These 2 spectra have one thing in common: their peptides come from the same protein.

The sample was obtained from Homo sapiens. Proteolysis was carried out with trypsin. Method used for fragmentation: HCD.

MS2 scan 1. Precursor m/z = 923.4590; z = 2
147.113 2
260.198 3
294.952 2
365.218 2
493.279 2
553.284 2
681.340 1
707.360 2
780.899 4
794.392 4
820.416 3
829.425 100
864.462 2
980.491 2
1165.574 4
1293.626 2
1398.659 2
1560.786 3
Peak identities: 147.113 is y(1) +K; 260.198 is y(2) +I; 707.360 is y(7); 794.392 is y(8) +S; 980.491 is y(10) +SV; 1165.574 is y(12) +GQ; 1293.626 is y(13) +Q; 1560.786 is y(16) +PGL; 780.899 is y(16)^2; 829.425 is y(17)^2 +P; 553.284 is b(6); 681.340 is b(7) +Q; 820.416 is y(17)-18^2; 365.218 is internal PPGL; 493.279 is internal PPGLQ
Best match: GMPPGLQGQSVSSGSSEIK
Certainty: very high, 99%
Next best: none

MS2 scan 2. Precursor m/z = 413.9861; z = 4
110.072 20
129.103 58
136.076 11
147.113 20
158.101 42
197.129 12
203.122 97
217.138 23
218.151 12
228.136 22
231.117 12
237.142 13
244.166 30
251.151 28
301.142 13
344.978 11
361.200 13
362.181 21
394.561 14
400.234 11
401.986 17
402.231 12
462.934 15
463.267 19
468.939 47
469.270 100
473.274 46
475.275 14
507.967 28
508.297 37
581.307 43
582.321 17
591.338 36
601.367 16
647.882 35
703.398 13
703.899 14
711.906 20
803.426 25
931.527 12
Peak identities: 147.113 is y(1) +K; 473.274 is y(4) +PQT; 237.142 is y(4)^2; 601.367 is y(5) +K; 803.426 is y(7) +SD; 931.527 is y(8) +K; 591.338 is y(10)^2 +HL; 394.561 is y(10)^3; 647.882 is y(11)^2 +L; 711.906 is y(12)^2 +Q; 507.967 is y(13)^3 +V; 231.117 is b(2) +MV; 469.270 is b(8)^2; 129.103 is y(1)-18; 228.136 is y(4)-18^2; 582.321 is b(10)-17^2; 203.122 is a(2); 251.151 is internal LH; 110.072 is Imm-H; 508.297 is y(13)^3 13C
Best match: MVQLHLKSDKPQTK
Certainty: very high, 99%
Next best: none

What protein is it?
Transcription factor 4 (TCF4, P15884).

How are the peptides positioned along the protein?
GMPPGLQGQSVSSGSSEIK (496-514), MVQLHLKSDKPQTK (590-603).

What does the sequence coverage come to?
Coverage by residue: 33 of 667 (5%).